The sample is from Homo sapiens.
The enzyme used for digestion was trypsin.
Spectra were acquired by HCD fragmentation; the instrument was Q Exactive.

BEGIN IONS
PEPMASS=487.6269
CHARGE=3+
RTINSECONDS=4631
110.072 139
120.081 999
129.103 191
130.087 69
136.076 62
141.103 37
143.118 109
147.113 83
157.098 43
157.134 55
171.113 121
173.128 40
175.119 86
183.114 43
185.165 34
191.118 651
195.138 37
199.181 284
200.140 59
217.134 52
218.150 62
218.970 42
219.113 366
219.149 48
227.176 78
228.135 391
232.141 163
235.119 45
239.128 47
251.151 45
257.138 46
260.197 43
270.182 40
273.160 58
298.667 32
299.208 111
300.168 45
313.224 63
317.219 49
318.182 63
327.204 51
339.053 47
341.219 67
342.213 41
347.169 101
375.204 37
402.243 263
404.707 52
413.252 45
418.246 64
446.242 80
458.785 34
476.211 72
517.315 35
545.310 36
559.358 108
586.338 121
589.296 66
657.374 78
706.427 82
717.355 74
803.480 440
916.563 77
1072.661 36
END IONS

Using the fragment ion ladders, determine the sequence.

The neutral mass calculated from the precursor m/z 487.6269 and charge 3+ is 1459.859 Da.

y series from the C-terminal end, starting value H2O + H+ (19.018):
y1 147.113: +128.095 = K
y2 218.150: +71.037 = A
y3 317.219: +99.069 = V
y? 559.358: +242.139 = possibly E + L/I, or K + N (order not shown)
y? 706.427: +147.069 = F
y? 803.480: +97.053 = P
y? 916.563: +113.083 = L/I
y? 1072.661: +156.098 = possibly R, or G + V (order not shown)
What remains between the final y ion and the whole peptide (MH+)? 388.21 = a gap, not read here

Start at 1.007 (a proton) and follow the b series from the N-terminus:
b2 219.113: +218.106 = possibly A + F (order not shown)
b3 318.182: +99.069 = V
b? 446.242: +128.060 = possibly Q, or A + G (order not shown)
b? 545.310: +99.068 = V

Given the precursor mass, the b ion at 318.182 and the y ion at 1072.661 break bonds that are 71.03 apart: A
Given the precursor mass, the b ion at 446.242 and the y ion at 1072.661 break bonds that are 57.03 apart: G

Together the steps give {218.106}VAGVLPF{242.139}VAK, with each open stretch written as its mass. I and L are not distinguished.

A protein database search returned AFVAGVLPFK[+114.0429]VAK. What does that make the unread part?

218.106: AF, 218.106 by calculation
242.139: K[+114.0429], 242.138 by calculation
The whole peptide comes to 1459.855 Da, against 1459.859 measured.

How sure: confident
What each peak is:
- 120.081: imm F
- 191.118: a(2)
- 803.480: y(6)
- 228.135: VAG internal
- 219.113: b(2)
- 402.243: y(6)^2
- 129.103: y(1)-H2O
- 586.338: PFK[+114.0429]V internal
- 171.113: VA internal
- 299.208: y(3)-H2O
- 143.118: VA-CO internal
- 559.358: y(4)
- 147.113: y(1)
- 706.427: y(5)
- 446.242: b(5)
- 657.374: PFK[+114.0429]VA internal
- 916.563: y(7)
- 130.087: y(1)-NH3
- 341.219: AGVL internal
- 418.246: a(5)
- 318.182: b(3)
- 218.150: y(2)
- 200.140: y(2)-H2O
- 327.204: VAGV internal
- 317.219: y(3)
- 300.168: b(3)-H2O
- 413.252: K[+114.0429]VA internal
- 157.098: GV internal
- 342.213: K[+114.0429]V internal
- 270.182: GVL internal
- 375.204: FVAG internal
- 545.310: b(6)
- 1072.661: y(9)
- 517.315: a(6)
- 458.785: y(7)^2